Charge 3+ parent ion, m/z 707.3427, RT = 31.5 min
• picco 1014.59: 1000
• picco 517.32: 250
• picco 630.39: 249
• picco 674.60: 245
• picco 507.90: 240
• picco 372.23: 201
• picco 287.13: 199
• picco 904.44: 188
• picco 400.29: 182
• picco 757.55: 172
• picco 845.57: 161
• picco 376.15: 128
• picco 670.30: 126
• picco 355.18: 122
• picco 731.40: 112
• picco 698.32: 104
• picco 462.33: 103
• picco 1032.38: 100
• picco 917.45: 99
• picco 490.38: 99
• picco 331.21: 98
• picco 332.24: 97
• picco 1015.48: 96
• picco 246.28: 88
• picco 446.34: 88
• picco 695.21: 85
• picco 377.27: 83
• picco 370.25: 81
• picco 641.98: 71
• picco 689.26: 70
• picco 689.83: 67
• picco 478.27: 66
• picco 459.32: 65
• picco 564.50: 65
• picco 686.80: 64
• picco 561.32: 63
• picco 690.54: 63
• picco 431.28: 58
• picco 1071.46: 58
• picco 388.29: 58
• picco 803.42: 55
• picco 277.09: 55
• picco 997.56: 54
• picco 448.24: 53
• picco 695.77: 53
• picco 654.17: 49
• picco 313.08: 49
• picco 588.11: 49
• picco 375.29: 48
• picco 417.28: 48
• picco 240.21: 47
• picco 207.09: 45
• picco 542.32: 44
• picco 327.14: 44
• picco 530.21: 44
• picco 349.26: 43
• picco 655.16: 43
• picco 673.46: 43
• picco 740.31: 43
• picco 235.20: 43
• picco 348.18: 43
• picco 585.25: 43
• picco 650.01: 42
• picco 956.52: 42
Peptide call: RQQEQSFQDQNTLAAEAR
Probability correct: 0.99
Other contenders: none
Mods: none
Elemental formula: C86H138N30O33
Monoisotopic mass: 2119.0043 Da
Error: +0.9 ppm
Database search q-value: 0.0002
Matched peaks: 1014.59 b8-H2O, 517.32 y5, 630.39 y6, 904.44 b7, 757.55 b6, 845.57 y8, 670.30 b5, 731.40 y7, 1032.38 b8, 1015.48 b8-H2O iso1, 246.28 y2, 446.34 y4, 695.21 b11²⁺, 375.29 y3, 542.32 b4, 740.31 b6-NH3

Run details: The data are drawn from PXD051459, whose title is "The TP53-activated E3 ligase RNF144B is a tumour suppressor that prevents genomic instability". organism=Mus musculus. Conditions of this sample: material: oncogene-expressing (E1A, HRas G12V) mouse embryonic fibroblasts; genotype: control shRNA (Renilla); medium: DMEM with 10% FBS. Digestion enzyme: trypsin. Precursors were fragmented using HCD; instrument: Orbitrap Eclipse. Low-resolution MS/MS; allow 0.5 m/z on fragment masses.